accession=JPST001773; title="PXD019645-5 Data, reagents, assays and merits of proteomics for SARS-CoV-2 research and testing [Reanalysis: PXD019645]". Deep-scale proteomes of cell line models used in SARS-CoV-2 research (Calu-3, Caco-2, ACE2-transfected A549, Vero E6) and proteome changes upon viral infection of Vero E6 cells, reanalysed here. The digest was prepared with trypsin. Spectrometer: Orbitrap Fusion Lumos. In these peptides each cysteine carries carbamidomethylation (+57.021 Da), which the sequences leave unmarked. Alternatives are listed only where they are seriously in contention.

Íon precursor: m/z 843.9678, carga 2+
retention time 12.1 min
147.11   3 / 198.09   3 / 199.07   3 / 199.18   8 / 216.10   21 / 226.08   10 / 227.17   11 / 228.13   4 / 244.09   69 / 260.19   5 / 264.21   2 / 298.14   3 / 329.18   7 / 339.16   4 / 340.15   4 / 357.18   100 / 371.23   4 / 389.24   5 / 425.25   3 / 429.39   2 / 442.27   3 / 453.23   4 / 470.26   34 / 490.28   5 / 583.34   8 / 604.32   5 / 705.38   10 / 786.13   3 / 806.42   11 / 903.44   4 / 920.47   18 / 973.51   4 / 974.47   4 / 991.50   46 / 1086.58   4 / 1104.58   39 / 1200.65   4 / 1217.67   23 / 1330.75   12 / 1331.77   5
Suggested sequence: NEIIILANTTNTELK
Certainty: very strong
Modified residues: none
Theoretical neutral mass: 1685.9200 Da
Precursor error: +0.6 ppm
Matched intensity: 94%
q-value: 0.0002
Observed mass: 1685.921 Da
Residues the ladder does not order: N1-E2
Fragment ions:
- b3, 357.18
- b2, 244.09
- y9, 991.50
- y10, 1104.58
- b4, 470.26
- y11, 1217.67
- a2, 216.10
- y8, 920.47
- y12, 1330.75
- int II, 227.17
- y7, 806.42
- b2-H2O, 226.08
- y6, 705.38
- int II-CO, 199.18
- b5, 583.34
- a3, 329.18
- y5, 604.32
- y2, 260.19
- y4, 490.28
- y3, 389.24
- b3-NH3, 340.15
- b4-NH3, 453.23
- b3-H2O, 339.16
- y11-NH3, 1200.65
- y8-NH3, 903.44
- y3-H2O, 371.23
- y10-H2O, 1086.58
- y9-NH3, 974.47
- y1, 147.11
- a4, 442.27